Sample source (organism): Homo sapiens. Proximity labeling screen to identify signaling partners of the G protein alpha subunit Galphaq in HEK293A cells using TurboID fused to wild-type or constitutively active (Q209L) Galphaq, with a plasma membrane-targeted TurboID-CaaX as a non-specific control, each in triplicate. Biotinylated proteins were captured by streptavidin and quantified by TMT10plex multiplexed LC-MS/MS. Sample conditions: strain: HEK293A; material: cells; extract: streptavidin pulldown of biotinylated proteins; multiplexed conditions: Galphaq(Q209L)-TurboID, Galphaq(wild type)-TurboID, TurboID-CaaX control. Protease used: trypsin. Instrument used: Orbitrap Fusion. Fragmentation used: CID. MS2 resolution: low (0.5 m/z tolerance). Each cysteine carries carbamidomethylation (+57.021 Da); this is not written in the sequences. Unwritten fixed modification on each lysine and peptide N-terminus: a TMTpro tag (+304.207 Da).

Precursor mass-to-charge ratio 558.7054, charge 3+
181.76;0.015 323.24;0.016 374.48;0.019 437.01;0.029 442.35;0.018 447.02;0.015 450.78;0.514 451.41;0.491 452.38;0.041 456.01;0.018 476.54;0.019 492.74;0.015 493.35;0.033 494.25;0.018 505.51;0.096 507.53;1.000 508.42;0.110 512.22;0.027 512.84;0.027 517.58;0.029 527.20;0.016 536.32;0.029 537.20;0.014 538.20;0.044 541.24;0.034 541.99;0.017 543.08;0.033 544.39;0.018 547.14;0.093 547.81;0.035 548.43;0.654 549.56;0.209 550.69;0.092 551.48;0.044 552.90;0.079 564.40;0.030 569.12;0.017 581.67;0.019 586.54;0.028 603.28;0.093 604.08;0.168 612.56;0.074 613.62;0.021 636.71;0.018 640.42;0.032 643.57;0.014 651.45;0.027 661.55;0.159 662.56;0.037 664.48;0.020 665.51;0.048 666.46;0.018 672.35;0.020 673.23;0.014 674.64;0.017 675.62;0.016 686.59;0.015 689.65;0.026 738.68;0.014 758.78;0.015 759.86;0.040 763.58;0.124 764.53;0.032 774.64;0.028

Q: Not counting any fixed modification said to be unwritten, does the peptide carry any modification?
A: No.

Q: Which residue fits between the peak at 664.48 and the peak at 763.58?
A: The separation is 99.10, consistent with valine (V) at residue mass 99.07.

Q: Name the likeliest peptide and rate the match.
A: LFVVHLLPK
Reliability: 95%

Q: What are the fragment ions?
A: b6++ at 507.53, y2+ at 548.43, b5++ at 450.78, y1+ at 451.41, y2+ 13C at 549.56, y3+ at 661.55, b4+ at 763.58, b8++ at 612.56, y1+ 13C at 452.38, y3+ 13C at 662.56, b4+ 13C at 764.53, y4+ at 774.64, b3+ at 664.48